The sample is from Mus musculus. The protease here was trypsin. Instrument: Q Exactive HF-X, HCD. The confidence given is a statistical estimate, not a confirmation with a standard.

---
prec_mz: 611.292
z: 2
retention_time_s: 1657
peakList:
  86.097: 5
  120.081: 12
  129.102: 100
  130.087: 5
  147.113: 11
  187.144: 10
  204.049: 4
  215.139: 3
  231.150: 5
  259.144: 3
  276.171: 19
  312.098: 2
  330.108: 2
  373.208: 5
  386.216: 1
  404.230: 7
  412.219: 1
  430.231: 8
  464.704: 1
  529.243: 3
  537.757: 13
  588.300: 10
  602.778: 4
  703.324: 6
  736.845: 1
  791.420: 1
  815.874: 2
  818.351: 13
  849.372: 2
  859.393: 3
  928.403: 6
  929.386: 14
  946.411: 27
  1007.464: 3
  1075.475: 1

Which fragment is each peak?
120.08: imm F
129.10: y1-18
130.09: y1-17
147.11: y1
259.14: b2-17
276.17: b2
373.21: y3
386.22: b3-18
404.23: b3
412.22: y4-18
430.23: y4
537.76: y10^2
588.30: y6
602.78: parent-17^2
703.32: y7
818.35: y8
849.37: b8
1075.48: b10

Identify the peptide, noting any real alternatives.
FKQDDGTGPEK [99%]

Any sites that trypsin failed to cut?
Yes; the enzyme missed 1, after K2.

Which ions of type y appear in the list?
y1, y3, y4, y6, y7, y8 and y10.

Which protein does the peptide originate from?
Far upstream element-binding protein 2 (Khsrp, Q3U0V1), residues 359 to 369.

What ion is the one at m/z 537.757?
The ion at m/z 537.757 is y10^2, corresponding to the last 10 residues (KQDDGTGPEK), charge 2+.